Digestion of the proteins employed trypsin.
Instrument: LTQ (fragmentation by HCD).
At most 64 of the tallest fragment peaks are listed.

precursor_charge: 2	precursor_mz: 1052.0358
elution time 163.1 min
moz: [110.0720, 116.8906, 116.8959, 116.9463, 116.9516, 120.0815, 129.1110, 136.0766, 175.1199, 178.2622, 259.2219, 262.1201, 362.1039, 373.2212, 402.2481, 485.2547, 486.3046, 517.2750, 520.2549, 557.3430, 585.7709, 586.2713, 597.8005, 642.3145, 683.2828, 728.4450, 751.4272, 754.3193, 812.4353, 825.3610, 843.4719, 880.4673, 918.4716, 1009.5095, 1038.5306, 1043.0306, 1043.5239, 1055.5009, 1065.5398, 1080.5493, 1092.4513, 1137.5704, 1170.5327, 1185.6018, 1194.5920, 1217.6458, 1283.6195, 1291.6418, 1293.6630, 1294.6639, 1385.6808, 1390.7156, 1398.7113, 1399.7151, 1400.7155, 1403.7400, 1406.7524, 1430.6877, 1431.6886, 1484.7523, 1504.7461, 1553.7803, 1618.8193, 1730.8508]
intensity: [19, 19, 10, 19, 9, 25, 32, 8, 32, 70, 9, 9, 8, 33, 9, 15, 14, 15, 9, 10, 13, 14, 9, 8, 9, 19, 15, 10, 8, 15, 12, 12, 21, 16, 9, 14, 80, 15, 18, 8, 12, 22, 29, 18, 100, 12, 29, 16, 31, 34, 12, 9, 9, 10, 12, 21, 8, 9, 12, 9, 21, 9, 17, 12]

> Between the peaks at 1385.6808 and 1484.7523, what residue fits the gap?
That is a gap of 99.0715, so it matches valine (V) (residue mass 99.0684).

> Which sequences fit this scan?
RFSEVVAEFPEVVEFYR (0.99)

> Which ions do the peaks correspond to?
Imm-F (120.0815), Imm-Y (136.0766), y(1)+ (175.1199), y(3)+ (485.2547), b(4)+ (520.2549), y(6)+ (812.4353), b(8)+ (918.4716), y(8)+ (1038.5306), precursor-H2O++ (1043.0306), precursor-NH3++ (1043.5239), b(9)+ (1065.5398), y(9)+ (1185.6018), b(11)+ (1291.6418), y(11)+ (1385.6808), b(12)+ (1390.7156), y(12)+ (1484.7523), b(14)+ (1618.8193)

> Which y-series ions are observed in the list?
y1, y3, y6, y8, y9, y11 and y12.